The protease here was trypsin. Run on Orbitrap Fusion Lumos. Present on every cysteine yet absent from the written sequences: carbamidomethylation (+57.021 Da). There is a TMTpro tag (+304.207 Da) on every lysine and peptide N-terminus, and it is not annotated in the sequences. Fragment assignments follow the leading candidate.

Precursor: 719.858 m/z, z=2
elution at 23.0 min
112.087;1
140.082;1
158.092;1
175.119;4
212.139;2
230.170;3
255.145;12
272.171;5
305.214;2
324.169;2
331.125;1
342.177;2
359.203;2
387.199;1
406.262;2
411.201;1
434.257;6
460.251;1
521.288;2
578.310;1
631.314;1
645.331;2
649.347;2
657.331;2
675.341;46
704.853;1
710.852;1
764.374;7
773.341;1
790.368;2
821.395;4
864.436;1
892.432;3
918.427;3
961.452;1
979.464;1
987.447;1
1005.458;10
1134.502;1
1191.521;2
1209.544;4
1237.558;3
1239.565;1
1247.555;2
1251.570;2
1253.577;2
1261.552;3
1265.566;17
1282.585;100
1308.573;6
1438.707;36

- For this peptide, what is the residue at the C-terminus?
  R, that is, arginine.

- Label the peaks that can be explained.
  175.119 = y1+ +R | 272.171 = y2+ +P | 359.203 = y3+ +S | 460.251 = y4+ +T | 675.341 = y7+ +GAS | 790.368 = y8+ +D | 918.427 = y10+ +GA | 1005.458 = y11+ +S | 434.257 = b1+ +E | 521.288 = b2+ +S | 578.310 = b3+ +G | 649.347 = b4+ +A | 764.374 = b5+ +D | 821.395 = b6+ +G | 892.432 = b7+ +A | 979.464 = b8+ +S | 158.092 = y1-NH3+ | 255.145 = y2-NH3+ | 342.177 = y3-NH3+ | 657.331 = y7-H2O+ | 773.341 = y8-NH3+ | 987.447 = y11-H2O+ | 961.452 = b8-H2O+ | 406.262 = a1+ | 864.436 = a7+ | 710.852 = p-H2O++ | 1438.707 = p+ | 331.125 = int(SGAD) | 112.087 = R-NH3 immonium | 305.214 = cleaved tag

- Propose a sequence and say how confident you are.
  ESGADGASTSPR (99%)

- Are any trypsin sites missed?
  Zero missed sites.